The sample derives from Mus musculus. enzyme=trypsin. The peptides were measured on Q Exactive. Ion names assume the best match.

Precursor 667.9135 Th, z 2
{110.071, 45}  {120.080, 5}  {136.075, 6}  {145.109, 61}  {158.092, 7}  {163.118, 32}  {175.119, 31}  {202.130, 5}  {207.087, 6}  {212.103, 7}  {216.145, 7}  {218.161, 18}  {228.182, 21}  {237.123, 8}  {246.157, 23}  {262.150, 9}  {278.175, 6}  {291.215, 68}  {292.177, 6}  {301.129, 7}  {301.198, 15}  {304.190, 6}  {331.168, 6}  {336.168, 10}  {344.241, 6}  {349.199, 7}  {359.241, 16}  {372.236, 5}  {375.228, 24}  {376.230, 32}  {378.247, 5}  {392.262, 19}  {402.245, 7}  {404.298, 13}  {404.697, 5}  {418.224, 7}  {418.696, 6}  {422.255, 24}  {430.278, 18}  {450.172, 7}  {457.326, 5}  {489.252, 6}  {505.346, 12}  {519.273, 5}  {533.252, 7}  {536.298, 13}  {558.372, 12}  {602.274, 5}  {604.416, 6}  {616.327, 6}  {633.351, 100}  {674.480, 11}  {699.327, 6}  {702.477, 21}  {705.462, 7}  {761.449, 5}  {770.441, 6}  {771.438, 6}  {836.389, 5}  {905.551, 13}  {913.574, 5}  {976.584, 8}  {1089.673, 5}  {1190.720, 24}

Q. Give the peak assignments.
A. 291.215 is y1, 422.255 is y2, 536.298 is y3, 633.351 is y4, 905.551 is y5, 976.584 is y6, 1089.673 is y7, 246.157 is b1, 359.241 is b2, 430.278 is b3, 702.477 is b4, 913.574 is b6, 519.273 is y3-NH3, 616.327 is y4-NH3, 218.161 is a1, 674.480 is a4, 457.326 is int. LAK(+144.10), 145.109 is whole tag

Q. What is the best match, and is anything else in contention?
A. {"(+144.10)-TLAK(+144.10)PNMK(+144.10)": "99%"}

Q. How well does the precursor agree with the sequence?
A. Error +0.6 ppm vs. calculated m/z 667.9131.